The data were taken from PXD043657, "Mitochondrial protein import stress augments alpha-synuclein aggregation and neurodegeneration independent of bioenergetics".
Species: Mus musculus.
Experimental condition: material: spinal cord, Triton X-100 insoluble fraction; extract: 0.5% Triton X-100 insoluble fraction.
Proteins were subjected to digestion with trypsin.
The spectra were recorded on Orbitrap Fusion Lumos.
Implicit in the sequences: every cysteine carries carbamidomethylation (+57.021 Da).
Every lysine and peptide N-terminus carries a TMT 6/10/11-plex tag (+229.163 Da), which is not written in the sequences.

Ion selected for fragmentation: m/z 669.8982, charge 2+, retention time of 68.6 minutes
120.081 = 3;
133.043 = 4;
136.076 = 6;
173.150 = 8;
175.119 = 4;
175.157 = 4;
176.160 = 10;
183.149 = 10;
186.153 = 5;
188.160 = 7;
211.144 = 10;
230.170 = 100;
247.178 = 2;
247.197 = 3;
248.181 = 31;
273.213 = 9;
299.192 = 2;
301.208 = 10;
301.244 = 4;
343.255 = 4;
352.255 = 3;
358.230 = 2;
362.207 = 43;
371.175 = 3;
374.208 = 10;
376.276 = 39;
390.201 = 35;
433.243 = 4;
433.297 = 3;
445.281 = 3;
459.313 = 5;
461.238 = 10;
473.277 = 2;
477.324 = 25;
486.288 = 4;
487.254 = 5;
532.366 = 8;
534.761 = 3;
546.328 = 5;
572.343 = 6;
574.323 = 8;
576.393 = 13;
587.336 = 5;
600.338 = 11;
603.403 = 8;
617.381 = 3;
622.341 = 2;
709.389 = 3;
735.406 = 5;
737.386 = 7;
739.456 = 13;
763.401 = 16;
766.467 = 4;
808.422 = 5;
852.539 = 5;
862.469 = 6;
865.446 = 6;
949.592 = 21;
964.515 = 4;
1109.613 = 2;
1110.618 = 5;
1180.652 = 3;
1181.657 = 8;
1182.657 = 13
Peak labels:
376.276,y1 +K
477.324,y2 +T
576.393,y3 +V
739.456,y4 +Y
852.539,y5 +L
949.592,y6 +P
390.201,b1 +C
487.254,b2 +P
600.338,b3 +L
763.401,b4 +Y
862.469,b5 +V
459.313,y2-18
362.207,a1
572.343,a3
735.406,a4
374.208,internal-PLY
473.277,internal-PLYV
574.323,internal-PLYVT
133.043,immonium C(cam)
136.076,immonium Y
230.170,cleaved tag
Top candidate: CPLYVTK (99%)
Chemical formula: C56[13C]8H105N11[15N]2O15S
Precursor mass error: +2.7 ppm
Explained intensity: 60%
Peptide ends: one end was not made by the enzyme
Residues whose order the peaks leave open: none